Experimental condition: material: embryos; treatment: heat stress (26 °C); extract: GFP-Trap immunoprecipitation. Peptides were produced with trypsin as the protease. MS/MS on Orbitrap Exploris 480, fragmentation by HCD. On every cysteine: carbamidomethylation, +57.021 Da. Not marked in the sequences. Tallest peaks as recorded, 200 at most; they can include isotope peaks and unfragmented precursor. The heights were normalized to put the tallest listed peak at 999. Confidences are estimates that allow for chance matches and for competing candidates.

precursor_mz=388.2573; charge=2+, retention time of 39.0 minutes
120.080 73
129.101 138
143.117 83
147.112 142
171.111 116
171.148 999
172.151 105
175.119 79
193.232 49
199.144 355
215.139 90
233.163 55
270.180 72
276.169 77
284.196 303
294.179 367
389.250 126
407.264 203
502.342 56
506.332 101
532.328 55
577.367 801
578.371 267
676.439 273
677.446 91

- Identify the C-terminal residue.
  That is lysine (K).

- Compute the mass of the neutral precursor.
  Take the m/z, subtract 1.00728, multiply what remains by 2, and you get 774.500 Da.

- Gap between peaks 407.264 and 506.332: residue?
  The step is 99.068; valine (V) has residue mass 99.068 and matches it.

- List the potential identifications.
  VVAVLFK
Conf.: very high, 99%

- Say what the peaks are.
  [(120.080, "imm F"), (129.101, "y1-H2O"), (143.117, "internal VA-CO"), (147.112, "y1"), (171.111, "internal VA"), (171.148, "a2"), (172.151, "a2 13C"), (199.144, "b2"), (270.180, "b3"), (276.169, "y2-H2O"), (284.196, "internal AVL"), (294.179, "y2"), (389.250, "y3-H2O"), (407.264, "y3"), (506.332, "y4"), (577.367, "y5"), (578.371, "y5 13C"), (676.439, "y6"), (677.446, "y6 13C")]